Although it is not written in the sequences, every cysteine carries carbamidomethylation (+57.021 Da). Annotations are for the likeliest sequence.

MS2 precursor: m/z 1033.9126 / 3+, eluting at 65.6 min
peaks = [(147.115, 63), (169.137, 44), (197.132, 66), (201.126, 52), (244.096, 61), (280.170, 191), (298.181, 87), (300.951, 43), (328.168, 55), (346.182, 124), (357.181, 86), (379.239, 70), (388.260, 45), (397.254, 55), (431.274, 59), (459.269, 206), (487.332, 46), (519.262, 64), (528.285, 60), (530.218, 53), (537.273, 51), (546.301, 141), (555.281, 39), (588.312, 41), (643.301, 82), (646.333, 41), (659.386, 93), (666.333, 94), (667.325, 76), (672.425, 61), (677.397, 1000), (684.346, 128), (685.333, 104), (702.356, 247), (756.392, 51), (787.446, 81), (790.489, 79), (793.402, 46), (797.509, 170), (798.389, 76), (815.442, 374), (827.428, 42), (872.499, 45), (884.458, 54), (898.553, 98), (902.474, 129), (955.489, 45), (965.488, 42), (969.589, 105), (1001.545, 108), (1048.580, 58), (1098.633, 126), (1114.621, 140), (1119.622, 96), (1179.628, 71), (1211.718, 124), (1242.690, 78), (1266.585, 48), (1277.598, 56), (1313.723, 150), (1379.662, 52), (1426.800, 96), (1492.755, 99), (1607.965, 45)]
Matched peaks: y1 +K (147.115), y3 +LQ (388.260), y4 +V (487.332), y7 +PNV (797.509), y8 +T (898.553), y9 +A (969.589), y10 +E (1098.633), y11 +I (1211.718), y15 (1607.965), b6 (646.333), b7 +F (793.402), b9 +TA (965.488), b12 +N[+0.9840]GE (1266.585), b13 +L (1379.662), b14 +I (1492.755)
Proposed peptides:
#1 VGM[+15.9949]TQIFTAN[+0.9840]GELIPVTVIEATPNVVLQK (fairly high)
Modifications: oxidation on M3 and deamidation on N10
Molecular formula: C139H231N33O44S
Bonds covered: 14 of 28
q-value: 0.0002
Protein: Large ribosomal subunit protein uL3 (rplC, A0A1D2JVA2)
Protein positions: 10-38
Organism: Brochothrix thermosphacta
Observed mass: 3098.716 Da
Order not shown by the fragments: V1-I6, T8-A9, N10-E12, P15-V18, P23-V25, L27-Q28

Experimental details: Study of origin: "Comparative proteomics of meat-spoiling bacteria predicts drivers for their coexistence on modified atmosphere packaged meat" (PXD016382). Sample conditions: material: bacterial cells; medium: meat simulation medium; time: exponential growth phase. Digestion of the proteins employed trypsin. How were the spectra acquired? On Q Exactive HF-X, using HCD.